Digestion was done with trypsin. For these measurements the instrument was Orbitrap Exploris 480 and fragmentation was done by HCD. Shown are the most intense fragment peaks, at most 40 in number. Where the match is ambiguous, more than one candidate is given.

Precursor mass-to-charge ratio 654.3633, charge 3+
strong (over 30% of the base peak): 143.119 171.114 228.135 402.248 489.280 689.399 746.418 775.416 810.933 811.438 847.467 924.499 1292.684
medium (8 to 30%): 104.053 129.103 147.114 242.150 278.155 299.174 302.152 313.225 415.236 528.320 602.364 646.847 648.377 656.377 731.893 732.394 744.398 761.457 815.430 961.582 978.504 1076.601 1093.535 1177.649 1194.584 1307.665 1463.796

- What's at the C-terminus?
  Lysine [K].

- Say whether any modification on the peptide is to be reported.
  No, none to report.

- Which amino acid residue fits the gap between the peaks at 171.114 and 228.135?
  gap=57.021; residue=glycine (G); residue mass=57.021

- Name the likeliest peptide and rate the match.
  * IGGLASGIDTDSIIKELMK 99%

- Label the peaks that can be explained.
  104.053 is Imm-M | 129.103 is y1-H2O+ | 143.119 is a2+ | 147.114 is y1+ | 171.114 is b2+ | 228.135 is b3+ | 242.150 is internal GLA | 278.155 is y2+ | 299.174 is internal GGLA | 646.847 is y11++ | 648.377 is y5+ | 731.893 is y13++ | 732.394 is y13++ isotope | 761.457 is y6+ | 775.416 is y14++ | 810.933 is y15++ | 811.438 is y15++ isotope | 924.499 is y18++ | 961.582 is y8+ | 1076.601 is y9+ | 1177.649 is y10+ | 1292.684 is y11+

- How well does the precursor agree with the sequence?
  The calculated value is m/z 654.3590, and the resulting error is +6.6 ppm.

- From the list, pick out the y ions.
  y1, y2, y5, y6, y8, y9, y10, y11, y13, y14, y15 and y18.